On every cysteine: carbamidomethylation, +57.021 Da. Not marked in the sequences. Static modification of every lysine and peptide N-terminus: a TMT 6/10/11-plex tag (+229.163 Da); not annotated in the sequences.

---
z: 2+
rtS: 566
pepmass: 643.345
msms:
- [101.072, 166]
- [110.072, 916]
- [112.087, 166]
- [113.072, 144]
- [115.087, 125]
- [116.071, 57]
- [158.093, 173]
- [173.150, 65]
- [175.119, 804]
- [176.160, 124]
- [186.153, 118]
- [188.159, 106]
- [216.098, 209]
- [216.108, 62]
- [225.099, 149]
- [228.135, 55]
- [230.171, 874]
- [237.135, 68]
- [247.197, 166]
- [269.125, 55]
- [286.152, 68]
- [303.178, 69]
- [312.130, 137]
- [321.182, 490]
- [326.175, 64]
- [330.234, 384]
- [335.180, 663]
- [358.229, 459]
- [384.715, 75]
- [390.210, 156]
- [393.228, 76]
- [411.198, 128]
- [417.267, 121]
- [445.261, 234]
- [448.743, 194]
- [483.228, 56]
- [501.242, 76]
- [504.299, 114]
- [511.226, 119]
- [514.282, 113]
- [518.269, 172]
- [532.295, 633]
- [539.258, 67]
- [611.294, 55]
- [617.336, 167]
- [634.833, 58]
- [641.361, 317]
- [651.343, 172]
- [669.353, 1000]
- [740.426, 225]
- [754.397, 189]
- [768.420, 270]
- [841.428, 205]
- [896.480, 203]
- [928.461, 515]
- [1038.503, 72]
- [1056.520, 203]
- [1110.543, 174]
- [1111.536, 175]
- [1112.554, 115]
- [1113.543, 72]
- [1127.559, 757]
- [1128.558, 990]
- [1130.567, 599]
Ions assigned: 175.119 y1 +R, 303.178 y2 +Q, 390.210 y3 +S, 518.269 y4 +Q, 617.336 y5 +V, 754.397 y6 +H, 841.428 y7 +S, 928.461 y8 +S, 358.229 b1 +Q, 445.261 b2 +S, 532.295 b3 +S, 669.353 b4 +H, 335.180 b4 2+, 768.420 b5 +V, 384.715 b5 2+, 896.480 b6 +Q, 448.743 b6 2+, 158.093 y1-NH3, 286.152 y2-NH3, 501.242 y4-NH3, 514.282 b3-H2O, 651.343 b4-H2O, 326.175 b4-H2O 2+, 330.234 a1, 417.267 a2, 504.299 a3, 641.361 a4, 740.426 a5, 634.833 prec-NH3 2+, 216.098 internal QS, 225.099 internal SH, 228.135 internal VQ, 237.135 internal HV, 312.130 internal SSH, 411.198 internal SSHV, 101.072 Imm-Q, 110.072 Imm-H, 112.087 Imm-R-NH3, 230.171 cleaved tag
Top hit: QSSHVQSQR (prob. 0.99)
PTMs: only the fixed ones
Intensity explained: 68%
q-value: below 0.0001
From protein: Stomatin (Stom, P54116)
Position in protein: 6-14
Stretches of unproven order: none

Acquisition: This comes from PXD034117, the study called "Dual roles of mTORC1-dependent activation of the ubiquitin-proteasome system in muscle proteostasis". The material is from Mus musculus. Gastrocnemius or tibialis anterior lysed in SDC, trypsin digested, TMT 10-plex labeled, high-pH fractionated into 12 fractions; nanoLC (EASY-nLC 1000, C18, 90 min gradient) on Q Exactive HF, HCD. The sample: material: skeletal muscle. Proteins were subjected to digestion with trypsin. Source instrument: Q Exactive HF.